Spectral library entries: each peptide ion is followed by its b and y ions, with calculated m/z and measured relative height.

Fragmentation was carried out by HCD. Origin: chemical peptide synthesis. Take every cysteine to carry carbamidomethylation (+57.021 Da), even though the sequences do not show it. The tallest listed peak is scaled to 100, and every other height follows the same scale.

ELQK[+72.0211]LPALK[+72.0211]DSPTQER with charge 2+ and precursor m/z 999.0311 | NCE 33
mz 175.119 | height 23 | label y1; mz 243.134 | height 4 | label b2; mz 304.162 | height 3 | label y2; mz 371.193 | height 6 | label b3; mz 571.309 | height 11 | label b4;
mz 630.321 | height 3 | label y5; mz 657.338 | height 4 | label y11(2+); mz 684.393 | height 4 | label b5; mz 717.353 | height 22 | label y6; mz 832.380 | height 5 | label y7;
mz 852.483 | height 2 | label b7; mz 934.510 | height 4 | label y15(2+); mz 1032.496 | height 15 | label y8; mz 1145.580 | height 5 | label y9; mz 1216.617 | height 3 | label y10;
mz 1313.670 | height 100 | label y11; mz 1426.754 | height 12 | label y12; mz 1626.870 | height 3 | label y13

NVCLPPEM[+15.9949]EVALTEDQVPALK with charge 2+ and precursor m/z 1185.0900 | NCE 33
mz 147.113 | height 8 | label y1; mz 214.119 | height 25 | label b2; mz 260.197 | height 11 | label y2; mz 428.287 | height 100 | label y4; mz 770.441 | height 4 | label y7;
mz 941.977 | height 61 | label y17(2+); mz 1000.531 | height 11 | label y9; mz 1184.652 | height 10 | label y11; mz 1283.721 | height 6 | label y12; mz 1882.947 | height 14 | label y17

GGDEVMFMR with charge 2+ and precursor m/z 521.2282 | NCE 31
mz 115.050 | height 13 | label b2; mz 175.119 | height 33 | label y1; mz 230.077 | height 36 | label b3; mz 292.638 | height 1 | label y4(2+); mz 306.159 | height 13 | label y2;
mz 359.120 | height 20 | label b4; mz 453.228 | height 44 | label y3; mz 458.188 | height 4 | label b5; mz 464.207 | height 1 | label y7(2+); mz 584.268 | height 100 | label y4;
mz 589.229 | height 1 | label b6; mz 683.337 | height 62 | label y5; mz 812.379 | height 22 | label y6; mz 927.406 | height 7 | label y7

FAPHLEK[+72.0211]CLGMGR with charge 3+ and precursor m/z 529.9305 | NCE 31
mz 175.119 | height 56 | label y1; mz 182.094 | height 3 | label y3(2+); mz 210.605 | height 2 | label y4(2+); mz 219.113 | height 46 | label b2; mz 232.140 | height 19 | label y2;
mz 267.147 | height 2 | label y5(2+); mz 363.181 | height 9 | label y3; mz 420.202 | height 100 | label y4; mz 448.237 | height 14 | label b7(2+); mz 533.286 | height 34 | label y5;
mz 566.309 | height 4 | label b5; mz 584.795 | height 1 | label b9(2+); mz 636.813 | height 3 | label y10(2+); mz 693.317 | height 3 | label y6; mz 720.858 | height 2 | label y12(2+);
mz 895.467 | height 13 | label b7; mz 1135.560 | height 1 | label y9; mz 1225.603 | height 1 | label b10; mz 1272.619 | height 1 | label y10

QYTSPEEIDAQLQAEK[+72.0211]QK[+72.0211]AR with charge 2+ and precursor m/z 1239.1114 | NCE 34
mz 175.119 | height 38 | label y1; mz 246.156 | height 30 | label y2; mz 292.129 | height 48 | label b2; mz 393.177 | height 23 | label b3; mz 446.272 | height 28 | label y3;
mz 480.209 | height 6 | label b4; mz 574.331 | height 38 | label y4; mz 774.447 | height 60 | label y5; mz 903.489 | height 44 | label y6; mz 974.527 | height 85 | label y7;
mz 1102.585 | height 86 | label y8; mz 1215.669 | height 89 | label y9; mz 1343.728 | height 62 | label y10; mz 1414.765 | height 96 | label y11; mz 1529.792 | height 100 | label y12;
mz 1642.876 | height 40 | label y13; mz 1771.918 | height 19 | label y14; mz 1900.961 | height 7 | label y15; mz 1998.014 | height 39 | label y16

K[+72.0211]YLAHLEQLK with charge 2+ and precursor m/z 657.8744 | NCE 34
mz 147.113 | height 48 | label y1; mz 260.197 | height 26 | label y2; mz 364.187 | height 81 | label b2; mz 384.224 | height 20 | label y6(2+); mz 388.255 | height 13 | label y3;
mz 419.743 | height 10 | label y7(2+); mz 464.250 | height 16 | label b7(2+); mz 476.285 | height 17 | label y8(2+); mz 477.271 | height 59 | label b3; mz 517.298 | height 30 | label y4;
mz 528.280 | height 20 | label b8(2+); mz 548.308 | height 13 | label b4; mz 557.816 | height 14 | label y9(2+); mz 630.382 | height 39 | label y5; mz 685.367 | height 22 | label b5;
mz 767.441 | height 65 | label y6; mz 798.451 | height 26 | label b6; mz 838.478 | height 90 | label y7; mz 927.493 | height 40 | label b7; mz 951.562 | height 100 | label y8;
mz 1055.552 | height 48 | label b8; mz 1114.625 | height 33 | label y9; mz 1168.636 | height 15 | label b9